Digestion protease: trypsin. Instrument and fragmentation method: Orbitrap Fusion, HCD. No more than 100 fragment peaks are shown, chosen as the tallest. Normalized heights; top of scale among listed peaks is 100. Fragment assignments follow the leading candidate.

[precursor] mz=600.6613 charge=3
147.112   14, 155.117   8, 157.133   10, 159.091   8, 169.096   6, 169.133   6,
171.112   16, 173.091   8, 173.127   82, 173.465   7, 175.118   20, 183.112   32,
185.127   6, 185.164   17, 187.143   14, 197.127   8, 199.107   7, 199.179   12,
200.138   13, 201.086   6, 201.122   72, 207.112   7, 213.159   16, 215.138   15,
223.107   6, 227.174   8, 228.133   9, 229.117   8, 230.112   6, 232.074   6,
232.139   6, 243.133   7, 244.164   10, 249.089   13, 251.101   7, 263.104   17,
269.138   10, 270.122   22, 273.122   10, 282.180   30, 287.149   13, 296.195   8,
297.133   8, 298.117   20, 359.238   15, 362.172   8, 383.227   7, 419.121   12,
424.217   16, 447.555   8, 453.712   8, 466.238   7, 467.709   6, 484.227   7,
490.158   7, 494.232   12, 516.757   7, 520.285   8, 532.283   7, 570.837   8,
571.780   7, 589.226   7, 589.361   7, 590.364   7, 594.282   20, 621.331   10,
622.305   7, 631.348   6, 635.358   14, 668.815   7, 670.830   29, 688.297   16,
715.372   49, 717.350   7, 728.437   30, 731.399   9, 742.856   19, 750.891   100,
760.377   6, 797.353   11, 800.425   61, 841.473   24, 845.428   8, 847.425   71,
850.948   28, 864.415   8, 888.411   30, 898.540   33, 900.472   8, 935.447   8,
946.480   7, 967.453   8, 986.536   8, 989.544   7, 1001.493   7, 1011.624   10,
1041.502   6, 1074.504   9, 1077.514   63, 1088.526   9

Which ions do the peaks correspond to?
175.118 -> y(1) | 232.139 -> y(2) | 728.437 -> y(7) | 898.540 -> y(9) | 1011.624 -> y(10) | 570.837 -> y(11)++ | 635.358 -> y(12)++ | 715.372 -> y(13)++ | 750.891 -> y(14)++ | 800.425 -> y(15)++ | 850.948 -> y(16)++ | 201.122 -> b(2) | 183.112 -> b(2)-H2O | 282.180 -> b(3)-H2O | 173.127 -> a(2) | 419.121 -> internal C(cam)EE | 490.158 -> internal AC(cam)EE

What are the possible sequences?
1) VTVAC(cam)EELGIKPGTIGR (99%)